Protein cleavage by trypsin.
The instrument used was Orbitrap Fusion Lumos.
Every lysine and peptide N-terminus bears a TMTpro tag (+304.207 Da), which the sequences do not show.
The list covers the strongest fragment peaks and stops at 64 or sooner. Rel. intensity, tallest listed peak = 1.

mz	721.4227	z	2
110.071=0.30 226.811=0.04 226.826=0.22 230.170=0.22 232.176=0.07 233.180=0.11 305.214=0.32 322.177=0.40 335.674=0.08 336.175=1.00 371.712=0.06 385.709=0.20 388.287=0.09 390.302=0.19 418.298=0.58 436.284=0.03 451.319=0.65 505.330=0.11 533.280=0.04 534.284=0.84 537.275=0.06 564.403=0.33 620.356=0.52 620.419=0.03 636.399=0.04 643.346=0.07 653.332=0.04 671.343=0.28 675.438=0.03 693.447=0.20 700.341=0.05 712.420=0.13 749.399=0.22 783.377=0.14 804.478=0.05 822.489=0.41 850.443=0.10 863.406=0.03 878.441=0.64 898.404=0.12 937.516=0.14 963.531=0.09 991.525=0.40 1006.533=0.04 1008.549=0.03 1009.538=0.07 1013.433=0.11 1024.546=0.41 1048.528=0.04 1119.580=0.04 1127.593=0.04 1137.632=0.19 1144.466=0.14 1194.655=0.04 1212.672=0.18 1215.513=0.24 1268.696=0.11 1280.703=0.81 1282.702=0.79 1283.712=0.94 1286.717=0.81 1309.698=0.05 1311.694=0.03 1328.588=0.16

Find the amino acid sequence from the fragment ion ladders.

With a charge of 2+, the precursor at m/z 721.4227 amounts to 1440.831 Da as a neutral molecule.

Stepping through the y ions from the C-terminus, beginning from water plus a proton (19.018):
y1 451.319: +432.301 = K(+304.21)
y2 564.403: +113.084 = L/I
y3 693.447: +129.044 = E
y4 822.489: +129.042 = E
y5 937.516: +115.027 = D
y6 1024.546: +87.030 = S
From the last y ion to the whole peptide (MH+): 417.29 = L/I with the terminal +304.21

b ladder as read from the N-terminus, with a proton (1.007) as the base:
b1 418.298: +417.291 = L/I with the terminal +304.21
b2 505.330: +87.032 = S
b3 620.356: +115.026 = D
b4 749.399: +129.043 = E
b5 878.441: +129.042 = E
b6 991.525: +113.084 = L/I
Delta mass, final b ion to full peptide (MH+ minus water): 432.30 = K(+304.21)

The peptide in the match is LSDEELK, at 1440.832 Da by calculation. The steps do not tell L from I, so the letters chosen there are not shown by the ladders.

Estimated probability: 99%
Marked peaks:
mz,ion
305.214,intact tag
390.302,a1
418.298,b1
451.319,y1
505.330,b2
564.403,y2
620.356,b3
675.438,y3-H2O
693.447,y3
712.420,precursor-H2O^2
749.399,b4
804.478,y4-H2O
822.489,y4
850.443,a5
878.441,b5
937.516,y5
963.531,a6
991.525,b6
1006.533,y6-H2O
1024.546,y6
Probably co-isolated: GGDHVIAMDDM[Oxidation]YGGTFR, charge 3, m/z 721.34; its peaks: b3 534.284, y5 537.275, b4 671.343, y6 700.341